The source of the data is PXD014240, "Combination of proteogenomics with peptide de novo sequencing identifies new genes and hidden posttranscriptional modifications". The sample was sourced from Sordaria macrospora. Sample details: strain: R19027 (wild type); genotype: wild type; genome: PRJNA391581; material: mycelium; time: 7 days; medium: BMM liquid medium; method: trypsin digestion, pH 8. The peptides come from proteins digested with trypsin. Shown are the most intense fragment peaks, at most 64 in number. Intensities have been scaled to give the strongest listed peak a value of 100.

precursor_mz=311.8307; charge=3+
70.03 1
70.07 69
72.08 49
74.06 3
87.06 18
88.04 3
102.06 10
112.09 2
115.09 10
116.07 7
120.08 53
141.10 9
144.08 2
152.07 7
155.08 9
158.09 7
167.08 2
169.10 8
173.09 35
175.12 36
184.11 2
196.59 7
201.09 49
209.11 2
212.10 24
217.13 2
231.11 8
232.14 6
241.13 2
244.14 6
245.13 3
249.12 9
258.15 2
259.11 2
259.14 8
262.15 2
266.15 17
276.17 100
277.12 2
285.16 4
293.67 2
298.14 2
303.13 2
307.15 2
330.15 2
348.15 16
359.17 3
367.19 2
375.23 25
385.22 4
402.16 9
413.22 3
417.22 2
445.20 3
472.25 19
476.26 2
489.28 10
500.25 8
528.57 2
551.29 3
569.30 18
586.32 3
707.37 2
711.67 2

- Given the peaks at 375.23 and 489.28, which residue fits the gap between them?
  The interval measures 114.05 and matches asparagine (N), residue mass 114.04.

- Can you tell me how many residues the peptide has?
  A total of 8 residues.

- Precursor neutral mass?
  Applying (m/z − 1.00728) × 3 yields 932.470 Da.

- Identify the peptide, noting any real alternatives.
  AEFPNVTR - 99%

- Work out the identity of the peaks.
  * 70.07 = imm P
* 72.08 = imm V
* 74.06 = imm T
* 87.06 = imm N
* 102.06 = imm E
* 112.09 = imm R-NH3
* 120.08 = imm F
* 158.09 = y(1)-NH3
* 173.09 = a(2)
* 175.12 = y(1)
* 184.11 = internal PN-CO
* 201.09 = b(2)
* 212.10 = internal PN
* 217.13 = internal FP-CO
* 245.13 = internal FP
* 249.12 = internal EF-CO
* 258.15 = y(2)-H2O
* 259.11 = internal EF-H2O
* 259.14 = y(2)-NH3
* 276.17 = y(2)
* 277.12 = internal EF
* 285.16 = y(5)-NH3++
* 293.67 = y(5)++
* 330.15 = b(3)-H2O
* 348.15 = b(3)
* 359.17 = internal FPN
* 375.23 = y(3)
* 445.20 = b(4)
* 472.25 = y(4)-NH3
* 489.28 = y(4)
* 569.30 = y(5)-NH3

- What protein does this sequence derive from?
  Uncharacterized protein (SMACR_02671, A0A8S9A356), residues 180 to 187.